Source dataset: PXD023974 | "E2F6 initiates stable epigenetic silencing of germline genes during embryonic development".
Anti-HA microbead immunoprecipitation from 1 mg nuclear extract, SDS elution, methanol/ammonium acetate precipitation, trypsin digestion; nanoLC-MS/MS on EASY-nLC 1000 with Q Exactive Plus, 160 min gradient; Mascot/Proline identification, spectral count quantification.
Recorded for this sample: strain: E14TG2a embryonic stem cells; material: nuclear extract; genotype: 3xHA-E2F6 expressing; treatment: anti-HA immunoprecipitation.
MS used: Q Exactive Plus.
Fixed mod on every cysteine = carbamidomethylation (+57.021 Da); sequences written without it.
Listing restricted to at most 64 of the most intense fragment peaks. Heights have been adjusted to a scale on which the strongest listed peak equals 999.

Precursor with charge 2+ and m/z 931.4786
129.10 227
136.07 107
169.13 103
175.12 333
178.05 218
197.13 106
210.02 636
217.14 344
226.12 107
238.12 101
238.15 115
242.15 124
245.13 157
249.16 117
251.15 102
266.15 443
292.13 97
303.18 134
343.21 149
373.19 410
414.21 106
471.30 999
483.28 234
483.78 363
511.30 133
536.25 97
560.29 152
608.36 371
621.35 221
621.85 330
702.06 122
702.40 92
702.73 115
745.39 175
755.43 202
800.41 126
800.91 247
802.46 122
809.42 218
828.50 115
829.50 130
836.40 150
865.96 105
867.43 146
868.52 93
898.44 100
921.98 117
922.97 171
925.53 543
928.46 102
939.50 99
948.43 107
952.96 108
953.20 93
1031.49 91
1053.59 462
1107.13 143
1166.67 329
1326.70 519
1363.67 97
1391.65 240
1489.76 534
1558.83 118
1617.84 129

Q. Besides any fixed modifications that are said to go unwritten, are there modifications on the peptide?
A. None.

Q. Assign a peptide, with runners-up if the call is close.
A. {"MLQYCLQGLFHPARK": 0.99}

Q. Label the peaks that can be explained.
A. 129.10 (y1-H2O), 136.07 (imm Y), 217.14 (a2), 242.15 (internal-LQ), 245.13 (b2), 292.13 (internal-QY), 373.19 (b3), 471.30 (y4), 536.25 (b4), 608.36 (y5), 745.39 (y12++), 755.43 (y6), 800.91 (y13-NH3++), 809.42 (y13++), 865.96 (y14++), 868.52 (y7), 922.97 (prec-NH3++), 925.53 (y8), 1053.59 (y9), 1166.67 (y10), 1326.70 (y11), 1363.67 (a11), 1391.65 (b11), 1489.76 (y12)

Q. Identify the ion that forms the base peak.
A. The peak at m/z 471.30 belongs to y4, i.e. the last 4 residues (PARK), charge 1+.